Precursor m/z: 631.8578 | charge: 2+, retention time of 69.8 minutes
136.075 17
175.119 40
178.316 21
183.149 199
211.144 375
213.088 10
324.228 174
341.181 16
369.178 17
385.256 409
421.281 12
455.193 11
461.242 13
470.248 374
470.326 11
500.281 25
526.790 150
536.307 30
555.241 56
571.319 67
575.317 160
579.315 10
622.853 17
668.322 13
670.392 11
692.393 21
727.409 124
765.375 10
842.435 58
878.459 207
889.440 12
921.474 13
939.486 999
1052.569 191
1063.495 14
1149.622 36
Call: LPLPDGVADPLR (almost certain, 99%)
Elemental formula: C57H95N15O17; Calculated monoisotopic mass: 1261.7030 Da
Annotation:
y9+: 939.486
y3+: 385.256
b2+: 211.144
y9++: 470.248
b9+: 878.459
a2+: 183.149
y10+: 1052.569
b3+: 324.228
y11++: 575.317
y10++: 526.790
y7+: 727.409
y5+: 571.319
y8+: 842.435
internal PDGVAD: 555.241
y1+: 175.119
y11+: 1149.622
b5+: 536.307
y4+: 500.281
b7+: 692.393
internal PDGV: 369.178
precursor-H2O++: 622.853
y9-H2O++: 461.242
y9-H2O+: 921.474
b4+: 421.281
y6+: 670.392
internal PD: 213.088
internal PLPDGV: 579.315

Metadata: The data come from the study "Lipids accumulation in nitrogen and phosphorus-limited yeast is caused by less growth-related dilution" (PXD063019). The study covers Yarrowia lipolytica and Rhodotorula toruloides. Experimental condition: strain: IFO0880; material: cells; method: label-free data-dependent acquisition, Orbitrap Fusion Lumos. The proteins were cleaved with trypsin. Frag. method: HCD.